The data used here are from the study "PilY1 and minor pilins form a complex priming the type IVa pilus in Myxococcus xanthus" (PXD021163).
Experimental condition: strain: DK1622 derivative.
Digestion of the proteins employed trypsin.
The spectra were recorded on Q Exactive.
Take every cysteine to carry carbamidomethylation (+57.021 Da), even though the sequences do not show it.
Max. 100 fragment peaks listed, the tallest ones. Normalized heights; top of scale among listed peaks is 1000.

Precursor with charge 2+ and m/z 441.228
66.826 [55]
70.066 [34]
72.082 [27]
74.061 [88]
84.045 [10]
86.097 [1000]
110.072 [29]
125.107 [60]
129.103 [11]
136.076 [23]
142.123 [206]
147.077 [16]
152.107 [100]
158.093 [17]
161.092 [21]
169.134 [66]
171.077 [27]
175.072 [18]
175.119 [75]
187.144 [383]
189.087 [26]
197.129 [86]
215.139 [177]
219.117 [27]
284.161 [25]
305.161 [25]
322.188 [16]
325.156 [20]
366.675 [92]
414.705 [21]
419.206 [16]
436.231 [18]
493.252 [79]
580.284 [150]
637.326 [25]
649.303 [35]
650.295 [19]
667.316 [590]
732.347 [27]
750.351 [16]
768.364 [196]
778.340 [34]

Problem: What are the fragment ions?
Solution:
175.12  y1+
322.19  y2+
436.23  y3+
493.25  y4+
580.28  y5+
667.32  y6+
768.36  y7+
215.14  b2+
158.09  y1-NH3+
305.16  y2-NH3+
419.21  y3-NH3+
649.30  y6-H2O+
650.30  y6-NH3+
325.16  y6-H2O++
750.35  y7-H2O+
197.13  b2-H2O+
284.16  b3-H2O+
187.14  a2+
147.08  SS-CO internal
161.09  TS-CO internal
171.08  TS-H2O internal
175.07  SS internal
189.09  TS internal
74.06  immonium T
86.10  immonium L/I

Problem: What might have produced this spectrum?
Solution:
#1 LTSSGNFR	near certain

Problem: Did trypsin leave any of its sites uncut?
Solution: It has none.

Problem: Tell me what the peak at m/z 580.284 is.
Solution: You are looking at y5+ at m/z 580.284, which corresponds to the last 5 residues (SGNFR), charge 1+.

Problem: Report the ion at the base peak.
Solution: m/z 86.097, ion immonium L/I, the immonium ion of leucine or isoleucine.

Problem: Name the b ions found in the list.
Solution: b2.